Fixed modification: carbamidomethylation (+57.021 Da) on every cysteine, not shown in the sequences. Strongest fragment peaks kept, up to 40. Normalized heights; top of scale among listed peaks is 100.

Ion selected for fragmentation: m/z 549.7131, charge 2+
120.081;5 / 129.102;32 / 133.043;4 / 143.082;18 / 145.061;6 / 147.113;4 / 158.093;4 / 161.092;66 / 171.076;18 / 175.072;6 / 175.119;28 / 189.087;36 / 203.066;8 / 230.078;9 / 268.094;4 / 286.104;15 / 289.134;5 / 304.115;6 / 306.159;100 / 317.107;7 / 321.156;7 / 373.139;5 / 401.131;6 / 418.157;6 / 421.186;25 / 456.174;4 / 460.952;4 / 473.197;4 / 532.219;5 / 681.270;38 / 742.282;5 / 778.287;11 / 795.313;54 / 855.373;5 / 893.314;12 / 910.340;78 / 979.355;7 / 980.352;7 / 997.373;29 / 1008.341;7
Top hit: TSDNMEDMR [0.99]
Modified residues: none | Formula: C40H67N13O19S2 | Monoisotopic mass: 1097.4118 Da | Precursor mass error: -0.1 ppm | Cleavages seen: 7 of 8 | Measured neutral mass: 1097.412 Da | Residues whose order the peaks leave open: M5-E6
Fragment annotation: 158.09 is y1-NH3; 161.09 is a2; 171.08 is b2-H2O; 175.07 is internal SD-CO; 175.12 is y1; 189.09 is b2; 203.07 is internal SD; 230.08 is internal DN; 286.10 is b3-H2O; 289.13 is y2-NH3; 304.12 is b3; 306.16 is y2; 317.11 is internal SDN; 401.13 is b4-NH3; 418.16 is b4; 421.19 is y3; 532.22 is y4-H2O; 681.27 is y5; 778.29 is y6-NH3; 795.31 is y6; 893.31 is y7-NH3; 910.34 is y7; 979.36 is y8-H2O; 980.35 is y8-NH3; 997.37 is y8

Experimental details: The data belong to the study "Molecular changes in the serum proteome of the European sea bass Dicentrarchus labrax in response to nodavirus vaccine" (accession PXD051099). This one is from Dicentrarchus labrax. Conditions of this sample: material: blood serum. The protein sample was treated with trypsin for digestion. Instrument for these spectra: Orbitrap Exploris 480.